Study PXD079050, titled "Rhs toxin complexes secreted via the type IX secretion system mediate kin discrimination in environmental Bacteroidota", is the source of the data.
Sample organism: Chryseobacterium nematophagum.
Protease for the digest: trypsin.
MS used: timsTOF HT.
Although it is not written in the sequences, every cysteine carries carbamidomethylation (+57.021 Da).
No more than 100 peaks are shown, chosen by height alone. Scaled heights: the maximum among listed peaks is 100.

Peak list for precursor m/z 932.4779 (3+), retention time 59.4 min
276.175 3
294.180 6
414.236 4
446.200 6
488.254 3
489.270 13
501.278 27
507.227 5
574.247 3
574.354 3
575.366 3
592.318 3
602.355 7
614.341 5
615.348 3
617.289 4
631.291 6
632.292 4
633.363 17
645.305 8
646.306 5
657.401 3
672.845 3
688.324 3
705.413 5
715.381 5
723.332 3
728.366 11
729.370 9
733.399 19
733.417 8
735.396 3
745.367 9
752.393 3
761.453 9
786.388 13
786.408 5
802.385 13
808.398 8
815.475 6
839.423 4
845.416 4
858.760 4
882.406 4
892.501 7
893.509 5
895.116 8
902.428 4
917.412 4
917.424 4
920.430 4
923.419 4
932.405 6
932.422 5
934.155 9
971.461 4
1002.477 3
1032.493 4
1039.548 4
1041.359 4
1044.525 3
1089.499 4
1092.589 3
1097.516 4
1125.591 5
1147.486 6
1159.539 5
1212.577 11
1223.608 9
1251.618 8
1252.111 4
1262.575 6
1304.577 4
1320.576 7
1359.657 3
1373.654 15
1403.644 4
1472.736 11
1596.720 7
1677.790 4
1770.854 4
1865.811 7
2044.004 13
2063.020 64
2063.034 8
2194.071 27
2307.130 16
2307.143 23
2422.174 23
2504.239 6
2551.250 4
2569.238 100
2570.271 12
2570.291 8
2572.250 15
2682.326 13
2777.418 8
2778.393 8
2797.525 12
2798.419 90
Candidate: LLFDLMPQLKEEDMAEMKPIEFK
How sure: 0.99
Modified residues: none | Explained intensity: 40% | Bonds covered: 13 of 22 | Stretches of unproven order: P7-K10, E11-D13, A15-E16, P19-E21, F22-K23
Peak annotations: 294.180 (y2), 489.270 (b4), 507.227 (internal FDLM), 602.355 (b5), 633.363 (y5), 715.381 (b6-H2O), 733.399 (b6), 761.453 (y6), 892.501 (y7), 893.509 (y7 iso1), 1092.589 (y9), 1097.516 (y18++), 1223.608 (y10), 1251.618 (b21++), 1252.111 (b21++ iso1), 1596.720 (y13), 2063.020 (y17), 2194.071 (y18), 2307.143 (y19), 2422.174 (y20), 2551.250 (y21-H2O), 2569.238 (y21), 2682.326 (y22)
Further peaks fit a co-eluting peptide: NMVTGAAQMDGAILVCAATDGPM(ox)PQTR, charge 3, m/z 931.43; its peaks: 501.278 (y4), 645.305 (b7), 745.367 (y6), 802.385 (y7), 917.412 (y8), 1089.499 (y10), 1147.486 (b12), 1320.576 (y12), 1373.654 (b14)